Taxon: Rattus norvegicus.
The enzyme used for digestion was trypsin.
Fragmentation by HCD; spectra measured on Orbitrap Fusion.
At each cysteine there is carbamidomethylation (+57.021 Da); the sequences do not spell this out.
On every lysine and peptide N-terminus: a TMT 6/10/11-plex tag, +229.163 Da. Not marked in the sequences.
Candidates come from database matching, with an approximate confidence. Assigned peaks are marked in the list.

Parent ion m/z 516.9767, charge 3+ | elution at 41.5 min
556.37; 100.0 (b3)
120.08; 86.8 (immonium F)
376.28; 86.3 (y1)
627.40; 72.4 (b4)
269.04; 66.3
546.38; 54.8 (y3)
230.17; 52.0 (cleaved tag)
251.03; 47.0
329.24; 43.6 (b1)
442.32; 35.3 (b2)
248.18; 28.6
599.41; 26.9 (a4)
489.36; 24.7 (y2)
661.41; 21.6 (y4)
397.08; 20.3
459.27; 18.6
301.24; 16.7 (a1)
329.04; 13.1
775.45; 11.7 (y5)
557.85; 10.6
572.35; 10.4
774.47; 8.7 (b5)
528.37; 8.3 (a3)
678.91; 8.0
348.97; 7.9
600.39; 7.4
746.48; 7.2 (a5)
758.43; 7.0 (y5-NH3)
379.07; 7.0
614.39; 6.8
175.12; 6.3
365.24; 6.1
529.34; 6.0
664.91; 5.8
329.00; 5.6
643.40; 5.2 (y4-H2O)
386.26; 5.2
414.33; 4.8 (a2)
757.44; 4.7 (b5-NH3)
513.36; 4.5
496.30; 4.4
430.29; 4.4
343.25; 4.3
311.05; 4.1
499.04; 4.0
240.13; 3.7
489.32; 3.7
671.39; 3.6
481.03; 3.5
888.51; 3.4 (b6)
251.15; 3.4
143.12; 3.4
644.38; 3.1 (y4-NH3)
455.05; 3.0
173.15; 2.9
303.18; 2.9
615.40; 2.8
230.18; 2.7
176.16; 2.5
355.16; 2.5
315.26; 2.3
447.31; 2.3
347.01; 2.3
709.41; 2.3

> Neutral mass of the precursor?
A neutral mass of 1547.908 Da follows from (m/z − 1.00728) × 3.

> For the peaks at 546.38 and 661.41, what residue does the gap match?
The two peaks differ by 115.03; this matches aspartate (D), residue mass 115.03.

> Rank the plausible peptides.
VINAFNDGLK
Confidence in the match: very strong, 99%

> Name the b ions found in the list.
b1, b2, b3, b4, b5 and b6.